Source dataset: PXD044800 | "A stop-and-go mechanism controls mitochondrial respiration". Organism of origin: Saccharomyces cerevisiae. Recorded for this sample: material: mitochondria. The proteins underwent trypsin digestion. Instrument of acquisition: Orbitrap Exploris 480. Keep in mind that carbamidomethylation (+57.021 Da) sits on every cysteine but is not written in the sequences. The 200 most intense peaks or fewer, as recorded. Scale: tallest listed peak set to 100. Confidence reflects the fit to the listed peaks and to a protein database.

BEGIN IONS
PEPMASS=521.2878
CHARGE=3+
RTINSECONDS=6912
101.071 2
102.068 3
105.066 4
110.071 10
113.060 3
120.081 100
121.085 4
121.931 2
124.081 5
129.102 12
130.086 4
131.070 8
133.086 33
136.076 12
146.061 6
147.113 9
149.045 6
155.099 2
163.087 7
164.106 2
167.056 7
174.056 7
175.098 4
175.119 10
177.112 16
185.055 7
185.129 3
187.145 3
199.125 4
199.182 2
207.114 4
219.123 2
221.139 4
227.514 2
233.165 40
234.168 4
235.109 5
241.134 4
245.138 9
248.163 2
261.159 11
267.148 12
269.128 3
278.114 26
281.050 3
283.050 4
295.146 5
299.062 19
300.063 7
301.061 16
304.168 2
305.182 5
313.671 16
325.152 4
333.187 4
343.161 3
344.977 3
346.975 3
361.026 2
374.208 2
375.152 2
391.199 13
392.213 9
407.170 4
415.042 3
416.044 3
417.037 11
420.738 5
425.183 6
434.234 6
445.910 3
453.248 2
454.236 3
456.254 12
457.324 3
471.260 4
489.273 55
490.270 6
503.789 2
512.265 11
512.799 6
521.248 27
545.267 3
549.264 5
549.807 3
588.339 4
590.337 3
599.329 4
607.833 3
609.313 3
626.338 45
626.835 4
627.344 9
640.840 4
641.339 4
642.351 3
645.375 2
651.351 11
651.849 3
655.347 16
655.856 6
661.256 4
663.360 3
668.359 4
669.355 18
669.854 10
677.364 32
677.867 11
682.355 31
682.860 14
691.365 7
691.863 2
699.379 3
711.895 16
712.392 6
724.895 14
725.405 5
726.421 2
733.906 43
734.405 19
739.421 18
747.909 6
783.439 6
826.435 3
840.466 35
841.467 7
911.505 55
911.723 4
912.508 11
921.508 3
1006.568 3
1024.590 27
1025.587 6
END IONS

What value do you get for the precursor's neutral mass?
The value is 1560.842 Da, the product of (m/z − 1.00728) and 3.

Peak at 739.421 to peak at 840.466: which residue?
Subtraction gives 101.045, which matches the residue mass of threonine (T) (101.048).

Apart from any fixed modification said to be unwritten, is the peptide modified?
Yep: oxidation to kynurenine on W4.

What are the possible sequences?
IFSW[+3.9949]LATIHGGSIR (90%)

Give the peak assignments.
imm H = 110.071, imm F = 120.081, imm F iso1 = 121.085, y1 = 175.119, int(LA) = 185.129, int(FS-CO) = 207.114, a2 = 233.165, a2 iso1 = 234.168, int(FS) = 235.109, b2 = 261.159, int(SW[+3.9949]) = 278.114, int(W[+3.9949]L) = 304.168, y6^2 = 313.671, int(SW[+3.9949]L) = 391.199, int(FSW[+3.9949]-H2O) = 407.170, y8^2 = 420.738, int(FSW[+3.9949]) = 425.183, y9^2 = 456.254, y5 = 489.273, y10-H2O^2 = 503.789, y10^2 = 512.799, y11-NH3^2 = 599.329, y11^2 = 607.833, y6-NH3 = 609.313, y6 = 626.338, y6 iso1 = 627.344, y12-H2O^2 = 642.351, b5 = 651.351, y13^2 = 724.895, y7 = 739.421, y8 = 840.466, y8 iso1 = 841.467, y9 = 911.505, y9 iso1 = 912.508, y10-H2O = 1006.568, y10 = 1024.590, y10 iso1 = 1025.587

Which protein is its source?
Cytochrome c oxidase subunit 1 (COX1, P00401), residues 320 to 333.

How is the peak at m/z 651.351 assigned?
m/z 651.351 represents b5, namely the first 5 residues (IFSWL), charge 1+.

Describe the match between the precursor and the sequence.
The deviation from the calculated m/z of 521.2877 is +0.2 ppm.

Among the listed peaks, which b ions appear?
b2 and b5.